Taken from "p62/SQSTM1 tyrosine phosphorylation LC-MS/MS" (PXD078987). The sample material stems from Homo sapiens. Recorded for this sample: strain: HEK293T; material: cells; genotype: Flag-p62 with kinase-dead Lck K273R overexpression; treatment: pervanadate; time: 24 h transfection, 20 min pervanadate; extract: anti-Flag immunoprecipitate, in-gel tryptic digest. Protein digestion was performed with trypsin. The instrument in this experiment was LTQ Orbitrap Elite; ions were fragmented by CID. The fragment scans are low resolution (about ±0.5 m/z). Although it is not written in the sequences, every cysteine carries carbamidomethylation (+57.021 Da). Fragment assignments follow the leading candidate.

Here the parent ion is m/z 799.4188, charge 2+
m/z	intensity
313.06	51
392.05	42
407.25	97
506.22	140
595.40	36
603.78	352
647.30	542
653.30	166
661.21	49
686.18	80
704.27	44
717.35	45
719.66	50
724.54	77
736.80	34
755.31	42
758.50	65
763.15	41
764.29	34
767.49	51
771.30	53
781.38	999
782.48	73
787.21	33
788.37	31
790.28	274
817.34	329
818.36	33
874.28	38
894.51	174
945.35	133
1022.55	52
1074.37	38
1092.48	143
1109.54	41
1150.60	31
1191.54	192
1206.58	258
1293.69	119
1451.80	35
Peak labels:
b3	392.05
y3	407.25
y4	506.22
y11^2	603.78
y12^2	647.30
y5	653.30
b6-H2O	686.18
b6	704.27
y6	724.54
y7	781.38
y7 13C	782.48
prec-H2O^2	790.28
b7	817.34
b7 13C	818.36
b8	874.28
y8	894.51
b9	945.35
y9	1022.55
b10-H2O	1074.37
b10	1092.48
y10	1109.54
b11	1191.54
y11	1206.58
y12	1293.69
b13	1451.80
Match: [+27.9949]-LYSPSQIGAFVLM[+15.9949]K, probability 85%
Mods: formylation on the N-terminus and oxidation on M13
Precursor error: +0.6 ppm
Protein match: Stress-70 protein, mitochondrial (HSPA9, P38646)